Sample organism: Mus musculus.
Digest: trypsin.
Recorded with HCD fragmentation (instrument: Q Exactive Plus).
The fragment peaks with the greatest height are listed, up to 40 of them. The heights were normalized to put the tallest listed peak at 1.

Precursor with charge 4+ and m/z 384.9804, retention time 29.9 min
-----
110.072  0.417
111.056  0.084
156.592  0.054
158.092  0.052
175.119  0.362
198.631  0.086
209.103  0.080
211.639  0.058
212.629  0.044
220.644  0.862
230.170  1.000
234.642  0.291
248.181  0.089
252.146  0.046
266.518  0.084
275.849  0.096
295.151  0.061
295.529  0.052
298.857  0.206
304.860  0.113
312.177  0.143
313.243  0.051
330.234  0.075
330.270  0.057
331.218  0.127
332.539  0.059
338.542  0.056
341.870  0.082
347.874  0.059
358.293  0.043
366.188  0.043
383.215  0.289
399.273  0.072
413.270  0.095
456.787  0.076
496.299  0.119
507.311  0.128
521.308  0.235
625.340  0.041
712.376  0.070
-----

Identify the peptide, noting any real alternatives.
(+229.16)-THK(+229.16)SEIAHR - near certain

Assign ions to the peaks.
175.119 y1; 312.177 y2; 156.592 y2(2+); 383.215 y3; 496.299 y4; 625.340 y5; 712.376 y6; 331.218 b1; 234.642 b2(2+); 413.270 b3(2+); 275.849 b3(3+); 456.787 b4(2+); 304.860 b4(3+); 521.308 b5(2+); 347.874 b5(3+); 158.092 y1-17; 295.151 y2-17; 366.188 y3-17; 209.103 internal AH; 110.072 imm. H; 230.170 tag ion

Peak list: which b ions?
b1, b2, b3, b4 and b5.

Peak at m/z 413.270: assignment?
The peak at m/z 413.270 is the ion b3(2+), which here means the first 3 residues (THK), charge 2+.

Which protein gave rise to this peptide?
Albumin (ALB, P02769, Bos taurus), residues 26 to 34.

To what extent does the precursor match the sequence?
The theoretical m/z is 384.9807, which gives an error of -0.9 ppm.